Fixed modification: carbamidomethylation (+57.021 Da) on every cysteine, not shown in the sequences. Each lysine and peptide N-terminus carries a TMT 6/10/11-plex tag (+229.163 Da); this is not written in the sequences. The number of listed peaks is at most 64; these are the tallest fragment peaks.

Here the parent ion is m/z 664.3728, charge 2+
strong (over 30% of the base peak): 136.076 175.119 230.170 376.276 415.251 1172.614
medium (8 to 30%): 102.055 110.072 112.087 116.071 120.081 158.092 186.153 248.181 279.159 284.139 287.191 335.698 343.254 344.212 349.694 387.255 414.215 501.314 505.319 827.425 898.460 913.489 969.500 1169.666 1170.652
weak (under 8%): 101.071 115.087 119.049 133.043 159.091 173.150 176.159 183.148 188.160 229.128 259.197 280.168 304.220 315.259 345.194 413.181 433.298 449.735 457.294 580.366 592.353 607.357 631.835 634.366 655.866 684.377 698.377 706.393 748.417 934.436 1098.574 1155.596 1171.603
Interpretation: GQPWEAALAR
Confidence: 99%
PTMs: only the fixed ones; Share of listed intensity explained: 45%; Bonds covered: 7 of 9; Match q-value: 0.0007; Cleavage: one end was not made by the enzyme
Assignments:
101.071 imm. Q
102.055 imm. E
112.087 imm. R-NH3
158.092 y1-NH3
159.091 imm. W
175.119 y1
229.128 y2-NH3
230.170 whole tag
259.197 a1
287.191 b1
387.255 a2
413.181 internal-PWE
415.251 b2
501.314 y5
698.377 b4
827.425 b5
898.460 b6
913.489 y8
969.500 b7

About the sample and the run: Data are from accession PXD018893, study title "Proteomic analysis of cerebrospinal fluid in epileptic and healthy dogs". The sample was obtained from Canis lupus familiaris. Sample conditions: material: cerebrospinal fluid. Proteins were digested with trypsin. Analysis was carried out on Q Exactive Plus.